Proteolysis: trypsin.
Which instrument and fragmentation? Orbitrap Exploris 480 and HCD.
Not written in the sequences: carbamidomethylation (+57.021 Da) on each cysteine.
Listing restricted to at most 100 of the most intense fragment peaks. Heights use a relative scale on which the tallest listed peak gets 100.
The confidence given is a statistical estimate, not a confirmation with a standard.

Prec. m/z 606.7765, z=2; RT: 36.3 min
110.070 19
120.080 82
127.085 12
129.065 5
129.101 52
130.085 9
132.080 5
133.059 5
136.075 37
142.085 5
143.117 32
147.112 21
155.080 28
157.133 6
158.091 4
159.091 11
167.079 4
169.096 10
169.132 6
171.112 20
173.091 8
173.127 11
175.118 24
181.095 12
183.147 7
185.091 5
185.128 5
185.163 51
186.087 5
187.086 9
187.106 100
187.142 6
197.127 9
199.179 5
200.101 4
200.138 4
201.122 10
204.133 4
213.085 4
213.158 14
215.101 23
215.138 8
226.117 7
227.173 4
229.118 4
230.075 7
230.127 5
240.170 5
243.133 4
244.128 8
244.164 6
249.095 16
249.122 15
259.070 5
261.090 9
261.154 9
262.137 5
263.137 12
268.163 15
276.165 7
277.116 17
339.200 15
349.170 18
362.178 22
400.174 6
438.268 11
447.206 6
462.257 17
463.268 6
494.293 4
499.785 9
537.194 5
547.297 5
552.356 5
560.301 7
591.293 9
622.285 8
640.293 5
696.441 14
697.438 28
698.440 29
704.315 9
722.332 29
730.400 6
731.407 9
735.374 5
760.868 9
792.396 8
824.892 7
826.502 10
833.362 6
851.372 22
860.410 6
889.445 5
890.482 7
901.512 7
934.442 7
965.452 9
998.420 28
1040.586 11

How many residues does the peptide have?
The peptide is 10 residues long.

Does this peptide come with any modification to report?
None to report.

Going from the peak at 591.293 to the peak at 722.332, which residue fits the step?
The gap is 131.039, which matches methionine (M), residue mass 131.040.

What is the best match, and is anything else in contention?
{"DVFEMELSDK": "confident"}

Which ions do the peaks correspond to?
imm F 120.080, y_1-H2O 129.101, y_1-NH3 130.085, y_1 147.112, a_2 187.106, b_2 215.101, y_2-H2O 244.128, y_2 262.137, y_3 349.170, y_4 462.257, FEME internal 537.194, y_5 591.293, y_6-H2O 704.315, y_6 722.332, y_7-H2O 833.362, y_7 851.372

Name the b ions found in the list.
b2.

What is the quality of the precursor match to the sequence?
Theoretical m/z 606.7763; mass error +0.4 ppm.

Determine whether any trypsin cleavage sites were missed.
Missed sites: 0.